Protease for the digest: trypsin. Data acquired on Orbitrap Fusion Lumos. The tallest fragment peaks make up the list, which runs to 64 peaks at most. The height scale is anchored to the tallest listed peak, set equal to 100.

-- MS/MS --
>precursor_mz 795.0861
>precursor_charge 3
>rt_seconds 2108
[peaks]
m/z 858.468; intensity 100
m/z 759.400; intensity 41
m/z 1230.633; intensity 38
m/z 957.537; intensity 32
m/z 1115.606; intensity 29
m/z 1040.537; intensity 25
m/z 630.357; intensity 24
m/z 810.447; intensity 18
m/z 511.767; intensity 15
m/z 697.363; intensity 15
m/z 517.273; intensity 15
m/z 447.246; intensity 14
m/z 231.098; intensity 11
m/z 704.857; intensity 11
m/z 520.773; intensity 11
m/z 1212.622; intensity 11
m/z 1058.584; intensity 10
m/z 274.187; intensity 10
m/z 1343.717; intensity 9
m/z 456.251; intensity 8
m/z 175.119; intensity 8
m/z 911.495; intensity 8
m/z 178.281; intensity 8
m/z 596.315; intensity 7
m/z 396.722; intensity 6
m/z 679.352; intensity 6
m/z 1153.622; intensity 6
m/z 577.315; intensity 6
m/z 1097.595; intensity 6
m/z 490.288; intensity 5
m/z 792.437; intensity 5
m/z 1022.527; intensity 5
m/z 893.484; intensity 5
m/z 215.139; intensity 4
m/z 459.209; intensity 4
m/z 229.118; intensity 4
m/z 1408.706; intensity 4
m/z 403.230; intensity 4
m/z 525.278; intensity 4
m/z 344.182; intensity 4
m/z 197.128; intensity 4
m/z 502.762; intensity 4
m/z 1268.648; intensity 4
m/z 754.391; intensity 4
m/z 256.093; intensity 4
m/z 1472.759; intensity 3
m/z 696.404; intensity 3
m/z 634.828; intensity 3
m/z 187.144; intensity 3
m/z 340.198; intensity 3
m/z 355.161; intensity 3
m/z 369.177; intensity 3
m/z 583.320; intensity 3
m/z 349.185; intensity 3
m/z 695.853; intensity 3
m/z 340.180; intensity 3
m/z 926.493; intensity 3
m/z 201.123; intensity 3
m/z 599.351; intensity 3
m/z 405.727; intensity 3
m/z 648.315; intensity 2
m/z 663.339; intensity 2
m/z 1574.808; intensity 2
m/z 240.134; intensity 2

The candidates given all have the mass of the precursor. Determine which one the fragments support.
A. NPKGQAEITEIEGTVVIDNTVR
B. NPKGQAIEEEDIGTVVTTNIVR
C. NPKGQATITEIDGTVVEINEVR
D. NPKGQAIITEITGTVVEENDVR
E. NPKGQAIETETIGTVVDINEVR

Candidate C, NPKGQATITEIDGTVVEINEVR. Matching b and y ions: 6 for A, 6 for B, 30 for C, 6 for D and 9 for E.

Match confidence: very strong
What each peak is: {"175.119": "y1", "274.187": "y2", "403.230": "y3", "517.273": "y4", "630.357": "y5", "759.400": "y6", "858.468": "y7", "957.537": "y8", "1058.584": "y9", "1115.606": "y10", "1230.633": "y11", "1343.717": "y12", "1472.759": "y13", "1022.527": "y19^2", "340.198": "b3", "525.278": "b5", "596.315": "b6", "697.363": "b7", "349.185": "b7^2", "810.447": "b8", "405.727": "b8^2", "911.495": "b9", "456.251": "b9^2", "1040.537": "b10", "520.773": "b10^2", "1153.622": "b11", "577.315": "b11^2", "1268.648": "b12", "634.828": "b12^2", "663.339": "b13^2", "1097.595": "y10-18", "1212.622": "y11-18", "679.352": "b7-18", "340.180": "b7-18^2", "792.437": "b8-18", "396.722": "b8-18^2", "893.484": "b9-18", "447.246": "b9-18^2", "511.767": "b10-18^2", "1408.706": "b14-18", "704.857": "b14-18^2", "754.391": "b15-18^2", "187.144": "int TI-28", "197.128": "int TI-18", "201.123": "int TV", "215.139": "int TI", "229.118": "int ID", "231.098": "int TE", "344.182": "int ITE", "459.209": "int TEID", "583.320": "int PKGQAT"}